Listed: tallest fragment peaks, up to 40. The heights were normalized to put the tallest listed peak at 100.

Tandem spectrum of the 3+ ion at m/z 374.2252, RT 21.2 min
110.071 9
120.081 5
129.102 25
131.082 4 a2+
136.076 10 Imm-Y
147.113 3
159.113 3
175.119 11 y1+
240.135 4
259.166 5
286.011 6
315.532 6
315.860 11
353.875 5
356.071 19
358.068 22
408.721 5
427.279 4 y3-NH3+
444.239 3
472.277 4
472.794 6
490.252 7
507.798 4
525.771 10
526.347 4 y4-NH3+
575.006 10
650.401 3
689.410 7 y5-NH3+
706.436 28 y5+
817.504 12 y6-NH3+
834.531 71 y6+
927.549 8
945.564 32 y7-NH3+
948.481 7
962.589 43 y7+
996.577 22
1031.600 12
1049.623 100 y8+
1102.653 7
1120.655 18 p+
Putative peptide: ASQKYVLRR
Assignment confidence: almost certain
Calculated mass: 1119.6513 Da | Precursor mass error: +2.2 ppm | Bonds covered: 5 of 8 | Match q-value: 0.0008

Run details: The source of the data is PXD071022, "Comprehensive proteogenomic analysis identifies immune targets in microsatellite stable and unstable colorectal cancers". Source organism: Homo sapiens. The sample: material: primary tumor tissue (colon); clinical group: colorectal adenocarcinoma; extract: HLA class I peptides (W6/32 immunoprecipitation). These are peptides measured without any protease digest. MS instrument: Orbitrap Ascend.